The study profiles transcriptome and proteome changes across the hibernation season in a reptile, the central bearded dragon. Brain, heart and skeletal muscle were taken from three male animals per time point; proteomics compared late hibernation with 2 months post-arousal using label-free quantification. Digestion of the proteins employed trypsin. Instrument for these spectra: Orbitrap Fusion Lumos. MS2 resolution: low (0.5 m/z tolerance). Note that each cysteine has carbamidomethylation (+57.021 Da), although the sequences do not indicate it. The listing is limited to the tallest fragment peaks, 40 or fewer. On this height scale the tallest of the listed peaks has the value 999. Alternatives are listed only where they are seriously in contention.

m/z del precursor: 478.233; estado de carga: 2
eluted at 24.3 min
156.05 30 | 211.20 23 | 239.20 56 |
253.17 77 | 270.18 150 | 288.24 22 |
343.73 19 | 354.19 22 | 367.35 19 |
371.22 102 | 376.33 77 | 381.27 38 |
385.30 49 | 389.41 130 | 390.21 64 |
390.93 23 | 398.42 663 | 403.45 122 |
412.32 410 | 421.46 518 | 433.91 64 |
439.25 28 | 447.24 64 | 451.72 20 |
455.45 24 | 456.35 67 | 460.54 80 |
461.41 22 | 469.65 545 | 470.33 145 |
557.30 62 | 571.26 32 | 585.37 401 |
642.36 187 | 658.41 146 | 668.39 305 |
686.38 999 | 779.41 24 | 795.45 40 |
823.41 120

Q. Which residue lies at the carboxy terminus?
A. Residue: asparagine (N).

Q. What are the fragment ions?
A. 371.22 = y3, 571.26 = y5, 385.30 = b3, 456.35 = b4, 585.37 = b5, 823.41 = b7, 412.32 = b7(2+), 354.19 = y3-NH3, 367.35 = b3-H2O, 439.25 = b4-NH3, 668.39 = b6-H2O, 403.45 = b7-H2O(2+), 557.30 = a5, 658.41 = a6, 795.45 = a7, 270.18 = y2 or b2, 686.38 = y6 or b6, 469.65 = prec-H2O(2+)

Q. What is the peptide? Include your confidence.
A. LRDAETHN
Conf.: 99%
Also possible: nothing close

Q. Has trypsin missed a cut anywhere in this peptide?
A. 1 altogether: after R2.